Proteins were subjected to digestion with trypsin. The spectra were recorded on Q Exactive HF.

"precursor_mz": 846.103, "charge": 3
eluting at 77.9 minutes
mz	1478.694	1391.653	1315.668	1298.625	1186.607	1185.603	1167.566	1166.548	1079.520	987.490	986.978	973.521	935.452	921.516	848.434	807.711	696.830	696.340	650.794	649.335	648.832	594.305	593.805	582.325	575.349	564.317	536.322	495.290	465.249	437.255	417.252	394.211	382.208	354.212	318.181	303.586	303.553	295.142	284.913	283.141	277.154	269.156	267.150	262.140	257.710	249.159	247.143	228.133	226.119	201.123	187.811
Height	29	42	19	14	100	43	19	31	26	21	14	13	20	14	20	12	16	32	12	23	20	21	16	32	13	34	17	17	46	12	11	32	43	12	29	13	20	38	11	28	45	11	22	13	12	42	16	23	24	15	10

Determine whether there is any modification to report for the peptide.
The answer is no.

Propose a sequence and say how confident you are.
{"FFVAVPGQVISPQSGSSGTDLTVDK": "99%"}

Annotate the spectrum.
- y2, 262.140
- y5, 575.349
- y8, 848.434
- y9, 935.452
- y11, 1079.520
- y12, 1166.548
- y14, 1391.653
- y14^2, 696.340
- y15, 1478.694
- y20^2, 986.978
- b2, 295.142
- b3, 394.211
- b4, 465.249
- b5, 564.317
- y24-NH3^2, 1186.607
- a2, 267.150
- a4, 437.255
- a5, 536.322
- int IS, 201.123
- int PQ, 226.119
- int QV, 228.133
- int FV, 247.143
- int PGQ, 283.141
- int FVA, 318.181
- int VPGQ, 382.208
- int FVAV, 417.252
- int PGQVI, 495.290
- int PGQVIS, 582.325

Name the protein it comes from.
C-Jun-amino-terminal kinase-interacting protein 4 (SPAG9, A0A3Q1NAH5), residues 1227 to 1251.